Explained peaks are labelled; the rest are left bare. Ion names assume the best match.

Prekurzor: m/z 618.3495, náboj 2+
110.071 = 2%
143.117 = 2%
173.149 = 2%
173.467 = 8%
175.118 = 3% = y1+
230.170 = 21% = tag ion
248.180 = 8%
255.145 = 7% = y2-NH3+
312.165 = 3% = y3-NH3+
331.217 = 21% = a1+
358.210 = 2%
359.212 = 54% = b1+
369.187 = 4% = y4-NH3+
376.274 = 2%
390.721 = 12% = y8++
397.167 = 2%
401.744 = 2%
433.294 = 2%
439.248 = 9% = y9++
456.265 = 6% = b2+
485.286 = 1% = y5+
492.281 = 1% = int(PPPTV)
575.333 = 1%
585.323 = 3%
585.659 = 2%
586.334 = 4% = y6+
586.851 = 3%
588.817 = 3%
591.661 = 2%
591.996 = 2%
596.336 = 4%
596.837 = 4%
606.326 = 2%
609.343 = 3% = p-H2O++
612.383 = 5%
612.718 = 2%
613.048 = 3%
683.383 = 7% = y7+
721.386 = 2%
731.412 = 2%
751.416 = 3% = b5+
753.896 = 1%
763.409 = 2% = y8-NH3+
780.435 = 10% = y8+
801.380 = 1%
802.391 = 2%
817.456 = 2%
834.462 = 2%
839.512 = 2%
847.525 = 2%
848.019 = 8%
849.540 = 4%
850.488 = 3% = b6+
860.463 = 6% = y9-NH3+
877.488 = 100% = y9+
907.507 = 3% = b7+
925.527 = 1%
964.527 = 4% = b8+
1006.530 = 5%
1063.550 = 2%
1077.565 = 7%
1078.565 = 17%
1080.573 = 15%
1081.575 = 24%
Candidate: [TMT6plex]-EPPPTVGGPR
P(correct): 99%
PTMs: a TMT 6/10/11-plex tag on the N-terminus
Chemical formula: C52[13C]4H91N14[15N]O16
Calculated mass: 1234.6873 Da
Error: -2.3 ppm
Backbone bonds with an ion: 9 of 9
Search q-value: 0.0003
From protein: SANT domain-containing protein (CTHT_0015680, G0S219)
Protein positions: 2306-2315
Species: Chaetomium thermophilum
Precursor neutral mass: 1234.684 Da

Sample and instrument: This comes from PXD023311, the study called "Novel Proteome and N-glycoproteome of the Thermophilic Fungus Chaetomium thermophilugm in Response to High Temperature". Source species: Thermochaetoides thermophila. Sample conditions: strain: CGMCC 3.17990; material: mycelium; medium: CCM medium; time: 3 days growth; temperature: 30, 50 and 55 °C mixed in one TMT set; fraction: 13. enzyme=trypsin. MS/MS on Q Exactive Plus, fragmentation by HCD.